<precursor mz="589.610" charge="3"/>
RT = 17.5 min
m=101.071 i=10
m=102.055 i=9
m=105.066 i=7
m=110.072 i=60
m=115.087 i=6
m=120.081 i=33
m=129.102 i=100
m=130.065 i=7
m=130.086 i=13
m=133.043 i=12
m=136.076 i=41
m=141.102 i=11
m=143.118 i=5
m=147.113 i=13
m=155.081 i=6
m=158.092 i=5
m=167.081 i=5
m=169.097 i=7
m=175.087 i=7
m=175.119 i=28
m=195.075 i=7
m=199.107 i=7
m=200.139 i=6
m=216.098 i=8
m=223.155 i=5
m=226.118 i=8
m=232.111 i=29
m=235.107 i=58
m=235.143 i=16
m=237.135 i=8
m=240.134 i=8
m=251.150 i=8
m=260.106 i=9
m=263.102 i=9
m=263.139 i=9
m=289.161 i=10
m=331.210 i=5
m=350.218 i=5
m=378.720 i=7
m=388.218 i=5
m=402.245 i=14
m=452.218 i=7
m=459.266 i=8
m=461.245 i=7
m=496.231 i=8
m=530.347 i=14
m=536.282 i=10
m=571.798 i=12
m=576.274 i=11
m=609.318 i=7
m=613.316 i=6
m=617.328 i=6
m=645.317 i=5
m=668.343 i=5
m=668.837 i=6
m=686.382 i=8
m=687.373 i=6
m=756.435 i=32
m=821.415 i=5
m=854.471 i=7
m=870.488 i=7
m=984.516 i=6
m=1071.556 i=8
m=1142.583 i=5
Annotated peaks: {"imm. Q": 101.071, "imm. E": 102.055, "imm. F": 120.081, "y1-NH3": 158.092, "y1": 175.119, "a2": 235.107, "b2": 263.102, "y2": 289.161, "y6^2": 378.720, "y3": 402.245, "y4": 530.347, "y9^2": 536.282, "y10^2": 571.798, "y11-CH4SO^2": 613.316, "y11^2": 645.317, "y6": 756.435, "y7": 870.488, "y8": 984.516, "y9": 1071.556, "y10": 1142.583}
Peptide call: DFSQM[Oxidation]ASNNPEKLNR
Reliability: 0.99
Calculated mass: 1765.8053 Da
Explained intensity: 35%
Bonds covered: 11 of 14
Observed mass: 1765.808 Da
Residues the ladder does not order: D1-F2, S3-Q4, P10-E11

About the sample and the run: The biological material was derived from Homo sapiens. Conditions of this sample: material: primary fibroblasts; treatment: interleukin 1-beta; extract: cytoplasmic fraction; method: Q Exactive, data-dependent, label-free. enzyme=trypsin. The fragments were produced by HCD.